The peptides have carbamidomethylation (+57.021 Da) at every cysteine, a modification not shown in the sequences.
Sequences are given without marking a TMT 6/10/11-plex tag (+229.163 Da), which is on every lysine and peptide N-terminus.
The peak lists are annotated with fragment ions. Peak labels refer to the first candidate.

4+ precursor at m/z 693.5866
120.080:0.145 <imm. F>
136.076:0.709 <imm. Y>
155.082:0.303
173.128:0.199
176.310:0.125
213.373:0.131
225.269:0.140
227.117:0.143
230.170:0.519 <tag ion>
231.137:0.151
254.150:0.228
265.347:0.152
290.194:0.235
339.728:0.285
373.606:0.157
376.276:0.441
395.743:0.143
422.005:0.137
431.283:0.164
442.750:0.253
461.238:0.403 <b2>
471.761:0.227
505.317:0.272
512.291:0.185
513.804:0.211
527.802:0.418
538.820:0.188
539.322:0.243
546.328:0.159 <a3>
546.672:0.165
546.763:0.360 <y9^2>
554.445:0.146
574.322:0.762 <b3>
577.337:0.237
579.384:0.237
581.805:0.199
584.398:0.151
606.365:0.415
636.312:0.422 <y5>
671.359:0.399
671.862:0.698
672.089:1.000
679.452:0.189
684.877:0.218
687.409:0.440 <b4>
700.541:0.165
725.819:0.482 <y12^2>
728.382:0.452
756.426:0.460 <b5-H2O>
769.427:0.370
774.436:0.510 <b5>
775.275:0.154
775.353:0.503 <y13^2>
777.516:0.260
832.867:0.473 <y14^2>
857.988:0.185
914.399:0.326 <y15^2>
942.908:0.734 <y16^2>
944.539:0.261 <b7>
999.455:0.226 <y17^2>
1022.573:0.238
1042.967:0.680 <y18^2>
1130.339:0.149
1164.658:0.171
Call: ACLISLGYDVENDRQGDAEFNR (almost certain, 99%)
Theoretical neutral mass: 2770.3183 Da
Backbone bonds with an ion: 11 of 21
Source protein: Actinin alpha 4 (ACTN4, A0ABI8AA22)
Protein positions: 905-926
Taxon: Felis catus
Measured neutral mass: 2770.317 Da
Order taken from the database: A1-C2, E11-D13, R14-D17, A18-R22

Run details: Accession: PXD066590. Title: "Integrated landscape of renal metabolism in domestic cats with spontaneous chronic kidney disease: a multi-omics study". This sample is of Felis catus origin. The sample: material: kidney medulla. For digestion, trypsin was used. MS used: Orbitrap Fusion Lumos.